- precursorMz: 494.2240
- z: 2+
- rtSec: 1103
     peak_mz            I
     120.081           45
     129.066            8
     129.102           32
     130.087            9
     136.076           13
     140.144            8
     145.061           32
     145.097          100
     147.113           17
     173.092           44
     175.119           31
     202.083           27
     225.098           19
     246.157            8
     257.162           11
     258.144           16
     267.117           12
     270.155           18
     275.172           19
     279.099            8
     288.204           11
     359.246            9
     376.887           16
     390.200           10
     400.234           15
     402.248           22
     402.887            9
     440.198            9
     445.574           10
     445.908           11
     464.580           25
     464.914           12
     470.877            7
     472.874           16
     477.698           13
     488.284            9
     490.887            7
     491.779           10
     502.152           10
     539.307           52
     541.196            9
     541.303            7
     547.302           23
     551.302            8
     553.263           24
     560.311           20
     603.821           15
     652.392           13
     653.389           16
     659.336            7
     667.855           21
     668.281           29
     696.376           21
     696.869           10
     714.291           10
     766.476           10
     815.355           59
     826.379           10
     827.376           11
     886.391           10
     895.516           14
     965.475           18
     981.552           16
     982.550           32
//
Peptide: TAFDYDQK 99%
Precursor error: -1.1 ppm
Explained intensity: 38%
Bond coverage: 7 of 7
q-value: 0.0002
Peak assignments:
F immonium	120.081
y1-H2O	129.102
y1-NH3	130.087
Y immonium	136.076
a2	145.097
y1	147.113
b2	173.092
y2-H2O	257.162
y2-NH3	258.144
y2	275.172
y3	390.200
FDYD internal	541.196
y4	553.263
y5	668.281
y6	815.355
y7	886.391

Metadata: Enzymatic digestion was performed using trypsin. The instrument was LTQ Orbitrap Elite, and the fragmentation method was HCD.